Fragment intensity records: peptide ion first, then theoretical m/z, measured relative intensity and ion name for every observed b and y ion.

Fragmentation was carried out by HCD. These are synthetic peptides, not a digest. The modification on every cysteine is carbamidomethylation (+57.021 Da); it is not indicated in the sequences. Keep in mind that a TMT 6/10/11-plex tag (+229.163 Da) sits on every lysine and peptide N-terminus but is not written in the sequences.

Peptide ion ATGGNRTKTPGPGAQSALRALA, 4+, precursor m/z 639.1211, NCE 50
peak(701.4304, 100.0) y7
peak(301.2073, 96.0) b1
peak(618.3513, 83.0) b15^3
peak(551.9861, 79.0) b13^3
peak(647.3620, 64.0) b16^3
peak(957.5476, 63.0) y10
peak(516.2979, 57.0) b4
peak(1208.6746, 56.0) y13
peak(543.3613, 49.0) y5
peak(500.6280, 45.0) b11^3
peak(402.2550, 44.0) b2
peak(630.3409, 42.0) b5
peak(430.2773, 41.0) y4
peak(575.6651, 35.0) b14^3
peak(829.4890, 35.0) y8
peak(750.4384, 31.0) b11^2
peak(887.4896, 28.0) b7
peak(203.1390, 26.0) y2
peak(900.5261, 25.0) y9
peak(1111.6218, 23.0) y12
peak(1054.6003, 20.0) y11
peak(393.7246, 19.0) b6^2
peak(784.4484, 19.0) b20^3
peak(532.9789, 16.0) b12^3
peak(673.4012, 16.0) b9^2

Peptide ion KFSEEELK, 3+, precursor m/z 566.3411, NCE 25
peak(540.3105, 100.0) b5^2
peak(475.7892, 97.0) b4^2
peak(604.8318, 93.0) b6^2
peak(376.2757, 57.0) y1
peak(489.3598, 48.0) y2
peak(367.7519, 42.0) b2^2
peak(661.3738, 39.0) b7^2
peak(618.4024, 38.0) y3
peak(294.2177, 35.0) b1^2
peak(747.4450, 32.0) y4
peak(411.2679, 23.0) b3^2
peak(963.5196, 9.0) y6
peak(1110.5880, 8.0) y7
peak(245.1835, 2.0) y2^2

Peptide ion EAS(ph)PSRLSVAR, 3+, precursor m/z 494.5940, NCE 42
peak(175.1190, 100.0) y1
peak(443.2669, 67.0) y8^2
peak(432.2565, 65.0) y4
peak(545.3406, 54.0) y5
peak(359.2128, 46.0) b1
peak(430.2499, 25.0) b2
peak(246.1561, 14.0) y2
peak(345.2245, 13.0) y3
peak(351.2245, 7.0) y6^2
peak(394.7405, 6.0) y7^2

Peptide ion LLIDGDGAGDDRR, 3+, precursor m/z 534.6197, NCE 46
peak(343.2543, 100.0) b1
peak(456.3383, 95.0) b2
peak(175.1190, 81.0) y1
peak(166.1137, 52.0) y2^2
peak(223.6271, 39.0) y3^2
peak(373.6806, 32.0) y7^2
peak(569.4224, 22.0) b3
peak(684.4493, 16.0) b4
peak(331.2201, 15.0) y2
peak(459.7048, 7.0) y9^2
peak(856.4977, 6.0) b6
peak(345.1699, 5.0) y6^2
peak(309.6513, 4.0) y5^2
peak(446.2470, 4.0) y3
peak(741.4708, 4.0) b5
peak(913.5192, 4.0) b7
peak(281.1406, 2.0) y4^2
peak(431.1941, 2.0) y8^2
peak(517.2183, 2.0) y10^2
peak(618.2954, 1.0) y5
peak(746.3540, 1.0) y7

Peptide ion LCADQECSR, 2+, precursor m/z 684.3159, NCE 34
peak(689.3490, 100.0) b4
peak(679.2828, 89.0) y5
peak(343.2543, 30.0) b1
peak(1025.3776, 24.0) y8
peak(422.1816, 22.0) y3
peak(946.4501, 22.0) b6
peak(175.1190, 16.0) y1
peak(503.2849, 13.0) b2
peak(817.4075, 12.0) b5
peak(574.3220, 10.0) b3
peak(794.3098, 7.0) y6
peak(865.3469, 7.0) y7
peak(1106.4808, 6.0) b7
peak(1193.5128, 6.0) b8
peak(262.1510, 5.0) y2
peak(551.2242, 3.0) y4
peak(513.1924, 1.0) y8^2

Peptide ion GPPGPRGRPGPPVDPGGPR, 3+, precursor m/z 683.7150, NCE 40
peak(483.2674, 100.0) y5
peak(783.9387, 43.0) b14^2
peak(287.1917, 7.0) b1
peak(175.1190, 5.0) y1
peak(726.4253, 4.0) b13^2
peak(538.3187, 3.0) b4
peak(1045.5425, 3.0) y11
peak(272.1717, 2.0) y2
peak(384.2444, 2.0) b2
peak(502.8012, 2.0) b8^2
peak(938.0130, 2.0) b18^2
peak(446.2378, 1.0) y9^2
peak(579.8383, 1.0) b10^2
peak(794.4155, 1.0) y8
peak(891.4683, 1.0) y9

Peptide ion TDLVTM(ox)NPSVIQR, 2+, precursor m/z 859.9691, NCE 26
peak(446.2448, 100.0) b2
peak(175.1190, 37.5) y1
peak(658.3973, 37.5) b4
peak(331.2179, 25.0) b1
peak(559.3289, 25.0) b3
peak(699.4148, 25.0) y6
peak(1273.6932, 25.0) y11
peak(813.4577, 12.5) y7
peak(1020.5233, 12.5) b7
peak(1061.5408, 12.5) y9

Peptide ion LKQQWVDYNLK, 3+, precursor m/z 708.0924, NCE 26
peak(678.9056, 100.0) b7^2
peak(621.3922, 56.5) b6^2
peak(766.4661, 43.5) y4
peak(571.8580, 39.1) b5^2
peak(881.4930, 39.1) y5
peak(478.8183, 21.7) b4^2
peak(760.4373, 21.7) b8^2
peak(817.4587, 21.7) b9^2
peak(376.2757, 17.4) y1
peak(603.4027, 17.4) y3
peak(874.0008, 17.4) b10^2
peak(980.5614, 17.4) y6
peak(489.3598, 8.7) y2
peak(890.5115, 8.7) y10^2
peak(350.7597, 4.3) b2^2
peak(414.7890, 4.3) b3^2

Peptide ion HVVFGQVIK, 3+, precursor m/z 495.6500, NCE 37
peak(489.3598, 100.0) y2
peak(376.2757, 79.0) y1
peak(466.2975, 76.0) b2
peak(565.3660, 70.0) b3
peak(367.2291, 56.0) b1
peak(588.4282, 36.0) y3
peak(769.4558, 19.0) b5
peak(897.5144, 18.0) b6
peak(283.1866, 12.0) b3^2
peak(712.4344, 12.0) b4
peak(356.7208, 8.0) b4^2
peak(773.5082, 8.0) y5
peak(233.6524, 7.0) b2^2
peak(385.2315, 7.0) b5^2
peak(449.2608, 6.0) b6^2
peak(716.4868, 3.0) y4
peak(920.5767, 3.0) y6
peak(184.1182, 2.0) b1^2
peak(245.1835, 2.0) y2^2
peak(996.5828, 1.0) b7

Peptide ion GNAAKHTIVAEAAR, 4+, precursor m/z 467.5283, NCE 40
peak(450.7870, 100.0) b5^2
peak(616.3413, 31.0) y6
peak(517.2729, 26.0) y5
peak(519.3165, 14.0) b6^2
peak(175.1190, 12.0) y1
peak(472.2717, 12.0) b3
peak(380.2293, 11.0) b7^3
peak(317.1932, 10.0) y3
peak(346.5467, 10.0) b6^3
peak(446.2358, 8.0) y4
peak(729.4254, 8.0) y7
peak(401.2346, 7.0) b2
peak(543.3088, 6.0) b4
peak(830.4730, 5.0) y8
peak(569.8403, 3.0) b7^2
peak(246.1561, 2.0) y2
peak(287.1917, 2.0) b1
peak(417.9240, 2.0) b8^3

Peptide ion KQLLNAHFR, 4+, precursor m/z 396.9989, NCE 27
peak(414.7890, 100.0) b3^2
peak(528.3525, 70.0) b5^2
peak(358.2470, 61.0) b2^2
peak(471.3311, 46.0) b4^2
peak(322.1874, 45.0) y2
peak(459.2463, 41.0) y3
peak(563.8711, 31.0) b6^2
peak(230.1268, 26.0) y3^2
peak(644.3263, 24.0) y5
peak(530.2834, 17.0) y4
peak(175.1190, 12.0) y1
peak(265.6453, 12.0) y4^2
peak(294.2177, 7.0) b1^2
peak(322.6668, 4.0) y5^2
peak(757.4104, 3.0) y6
peak(421.9361, 2.0) b7^3
peak(470.9589, 2.0) b8^3

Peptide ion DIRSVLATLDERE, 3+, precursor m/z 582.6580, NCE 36
peak(657.3849, 100.0) b10^2
peak(433.2041, 67.0) y3
peak(701.3884, 43.0) y12^2
peak(345.1971, 36.0) b1
peak(304.1616, 22.0) y2
peak(543.3295, 9.0) b8^2
peak(833.4000, 8.0) y7
peak(307.6948, 7.0) b3^2
peak(599.8715, 7.0) b9^2
peak(457.2870, 6.0) b6^2
peak(492.8056, 6.0) b7^2
peak(721.9062, 6.0) b11^2
peak(762.3629, 6.0) y6
peak(548.2311, 4.0) y4
peak(661.3151, 4.0) y5
peak(148.0604, 3.0) y1
peak(400.7450, 3.0) b5^2
peak(458.2812, 3.0) b2
peak(946.4840, 3.0) y8
peak(351.2108, 2.0) b4^2
peak(1132.5845, 2.0) y10

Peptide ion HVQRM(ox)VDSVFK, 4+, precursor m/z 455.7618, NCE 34
peak(523.3442, 100.0) y2
peak(376.2757, 88.0) y1
peak(599.8137, 59.0) b8^2
peak(556.2976, 53.0) b7^2
peak(371.2008, 23.0) b7^3
peak(262.1757, 15.0) y2^2
peak(400.2115, 14.0) b8^3
peak(367.2291, 10.0) b1
peak(649.3478, 10.0) b9^2
peak(375.7322, 3.0) b4^2
peak(449.2499, 3.0) b5^2
peak(498.7841, 3.0) b6^2
peak(594.3561, 3.0) b3
peak(184.1182, 2.0) b1^2
peak(299.8357, 2.0) b5^3
peak(466.2975, 2.0) b2
peak(622.4125, 2.0) y3
peak(709.4446, 2.0) y4
peak(332.8585, 1.0) b6^3

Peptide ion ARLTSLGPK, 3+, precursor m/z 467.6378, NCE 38
peak(530.3500, 100.0) y3
peak(376.2757, 73.0) y1
peak(473.3285, 70.0) y2
peak(237.1679, 50.0) y2^2
peak(365.7367, 25.0) y5^2
peak(229.1579, 24.0) b2^2
peak(464.7925, 22.0) b7^2
peak(379.7397, 18.0) b5^2
peak(643.4340, 16.0) y4
peak(265.6786, 13.0) y3^2
peak(730.4661, 13.0) y5
peak(928.5778, 10.0) b7
peak(436.2818, 9.0) b6^2
peak(322.2206, 7.0) y4^2
peak(513.3189, 7.0) b8^2
peak(758.4722, 6.0) b5
peak(831.5137, 6.0) y6
peak(336.2237, 5.0) b4^2
peak(871.5563, 5.0) b6
peak(457.3084, 4.0) b2
peak(301.2073, 3.0) b1
peak(944.5978, 3.0) y7
peak(285.6999, 2.0) b3^2
peak(671.4402, 2.0) b4